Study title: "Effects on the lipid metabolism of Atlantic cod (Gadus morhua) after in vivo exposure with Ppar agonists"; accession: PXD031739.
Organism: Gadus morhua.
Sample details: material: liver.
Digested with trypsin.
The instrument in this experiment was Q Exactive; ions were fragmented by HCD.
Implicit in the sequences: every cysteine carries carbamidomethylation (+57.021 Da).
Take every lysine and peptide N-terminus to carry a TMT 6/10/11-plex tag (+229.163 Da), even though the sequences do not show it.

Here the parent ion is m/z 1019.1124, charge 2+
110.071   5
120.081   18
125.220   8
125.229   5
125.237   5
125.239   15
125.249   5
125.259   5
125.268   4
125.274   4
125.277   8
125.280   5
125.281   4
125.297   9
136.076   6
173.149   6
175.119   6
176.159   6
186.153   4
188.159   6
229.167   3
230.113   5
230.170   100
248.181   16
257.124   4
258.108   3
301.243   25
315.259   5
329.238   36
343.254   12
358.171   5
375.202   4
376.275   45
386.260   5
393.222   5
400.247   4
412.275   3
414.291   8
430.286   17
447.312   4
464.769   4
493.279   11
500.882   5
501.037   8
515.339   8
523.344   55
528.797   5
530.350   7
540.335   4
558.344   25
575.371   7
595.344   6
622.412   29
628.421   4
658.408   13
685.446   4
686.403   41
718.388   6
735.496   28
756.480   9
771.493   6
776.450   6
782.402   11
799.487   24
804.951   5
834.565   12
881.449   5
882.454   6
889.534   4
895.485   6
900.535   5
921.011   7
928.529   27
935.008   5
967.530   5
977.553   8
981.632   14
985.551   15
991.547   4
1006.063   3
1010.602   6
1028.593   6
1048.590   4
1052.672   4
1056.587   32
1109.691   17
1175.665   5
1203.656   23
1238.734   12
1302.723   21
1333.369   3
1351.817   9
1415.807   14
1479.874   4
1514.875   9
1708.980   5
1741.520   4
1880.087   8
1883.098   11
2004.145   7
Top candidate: VTQQLEGAFVLVFK
Probability: 99%
Mods: only the fixed ones; Elemental formula: C91[13C]8H159N19[15N]2O24; Error: +1.3 ppm; Bonds covered: 13 of 13; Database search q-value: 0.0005; Protein match: glutamine--fructose-6-phosphate transaminase (isomerizing) (gfpt1, A0A8C5F5D8); Protein positions: 179-192; Organism: Gadus morhua; Precursor neutral mass: 2036.210 Da
Interpreted peaks: 120.081 is imm. F | 230.113 is int TQ | 230.170 is cleaved tag | 257.124 is int QQ | 258.108 is int EGA | 301.243 is a(1) | 329.238 is b(1) | 358.171 is int TQQ | 375.202 is int GAFV | 376.275 is y(1) | 412.275 is b(2)-H2O | 430.286 is b(2) | 523.344 is y(2) | 530.350 is a(3) | 540.335 is b(3)-H2O | 558.344 is b(3) | 622.412 is y(3) | 658.408 is a(4) | 686.403 is b(4) | 735.496 is y(4) | 771.493 is a(5) | 799.487 is b(5) | 834.565 is y(5) | 900.535 is a(6) | 928.529 is b(6) | 981.632 is y(6) | 985.551 is b(7) | 1010.602 is p-NH3²⁺ | 1028.593 is a(8) | 1052.672 is y(7) | 1056.587 is b(8) | 1109.691 is y(8) | 1175.665 is a(9) | 1203.656 is b(9) | 1238.734 is y(9) | 1302.723 is b(10) | 1351.817 is y(10) | 1415.807 is b(11) | 1479.874 is y(11) | 1514.875 is b(12) | 1708.980 is y(13)